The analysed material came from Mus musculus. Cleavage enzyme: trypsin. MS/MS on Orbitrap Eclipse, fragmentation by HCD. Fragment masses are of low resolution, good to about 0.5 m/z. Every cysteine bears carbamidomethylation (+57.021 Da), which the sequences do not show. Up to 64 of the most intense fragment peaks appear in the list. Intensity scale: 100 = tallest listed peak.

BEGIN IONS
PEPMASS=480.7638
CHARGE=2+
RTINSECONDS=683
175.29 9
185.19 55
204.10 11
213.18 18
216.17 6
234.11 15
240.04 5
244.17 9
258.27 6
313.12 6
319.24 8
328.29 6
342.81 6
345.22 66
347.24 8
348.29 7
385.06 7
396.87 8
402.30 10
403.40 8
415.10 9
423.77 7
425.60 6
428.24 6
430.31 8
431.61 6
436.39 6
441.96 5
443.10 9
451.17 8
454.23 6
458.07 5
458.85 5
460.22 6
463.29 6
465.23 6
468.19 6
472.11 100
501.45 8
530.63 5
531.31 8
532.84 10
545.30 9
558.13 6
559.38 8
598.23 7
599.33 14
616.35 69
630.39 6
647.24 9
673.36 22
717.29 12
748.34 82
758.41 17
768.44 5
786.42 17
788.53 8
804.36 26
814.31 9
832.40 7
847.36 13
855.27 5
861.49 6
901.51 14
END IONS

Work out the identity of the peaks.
{"175.29": "y1+", "216.17": "a2+", "244.17": "b2+", "313.12": "b3-H2O+", "345.22": "y3+", "402.30": "b4+", "460.22": "y4+", "472.11": "precursor-H2O++", "501.45": "b5+", "559.38": "y5+", "598.23": "b6-H2O+", "599.33": "b6-NH3+", "616.35": "b6+", "630.39": "y6+", "673.36": "b7+", "717.29": "y7+", "758.41": "a8+", "768.44": "b8-H2O+", "786.42": "b8+", "804.36": "y8+"}

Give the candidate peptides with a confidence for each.
RSSAVDGLR 99%

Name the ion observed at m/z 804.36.
m/z 804.36, ion y8+, the last 8 residues (SSAVDGLR), charge 1+.

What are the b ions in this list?
b2, b4, b5, b6, b7 and b8.

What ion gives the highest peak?
m/z 472.11 is identified as precursor-H2O++, representing the whole peptide after loss of water.